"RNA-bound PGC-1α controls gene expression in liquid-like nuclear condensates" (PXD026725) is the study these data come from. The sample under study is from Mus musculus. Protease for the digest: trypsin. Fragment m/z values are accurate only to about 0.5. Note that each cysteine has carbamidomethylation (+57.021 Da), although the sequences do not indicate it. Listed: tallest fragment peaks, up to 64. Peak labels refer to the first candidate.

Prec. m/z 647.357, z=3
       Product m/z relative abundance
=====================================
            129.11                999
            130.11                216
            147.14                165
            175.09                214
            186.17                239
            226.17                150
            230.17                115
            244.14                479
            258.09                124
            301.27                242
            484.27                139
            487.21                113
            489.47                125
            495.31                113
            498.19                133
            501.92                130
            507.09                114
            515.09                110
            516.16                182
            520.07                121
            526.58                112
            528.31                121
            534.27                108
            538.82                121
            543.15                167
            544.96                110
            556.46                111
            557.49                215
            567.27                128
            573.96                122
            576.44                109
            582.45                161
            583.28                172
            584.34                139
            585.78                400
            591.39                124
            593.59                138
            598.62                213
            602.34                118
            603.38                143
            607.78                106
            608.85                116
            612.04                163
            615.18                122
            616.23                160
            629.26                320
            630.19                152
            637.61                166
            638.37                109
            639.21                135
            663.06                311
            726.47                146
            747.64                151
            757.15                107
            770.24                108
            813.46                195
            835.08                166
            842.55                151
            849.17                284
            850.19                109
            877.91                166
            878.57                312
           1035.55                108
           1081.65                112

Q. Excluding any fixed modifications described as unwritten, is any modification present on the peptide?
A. No.

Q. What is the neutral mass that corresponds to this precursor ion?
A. Neutral mass: 1939.049 Da; formula: (m/z − 1.00728) × 3.

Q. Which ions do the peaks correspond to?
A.
y1 +K	147.14
y2 +P	244.14
y13++	663.06
y18++	877.91
y18+++	585.78
b2 +GK	186.17
b7	616.23
b17++	813.46
b18++ +A	849.17
y2-H2O	226.17
y1-H2O or b3++	129.11
y17++ or b9	842.55

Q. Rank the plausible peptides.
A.
  GKAGSSKPEASRPLTTGAPK | 0.99

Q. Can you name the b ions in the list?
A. b2, b7, b17 and b18.

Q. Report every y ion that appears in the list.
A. y1, y2, y13 and y18.

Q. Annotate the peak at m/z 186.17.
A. The peak at m/z 186.17 is the ion b2, which here means the first 2 residues (GK), charge 1+.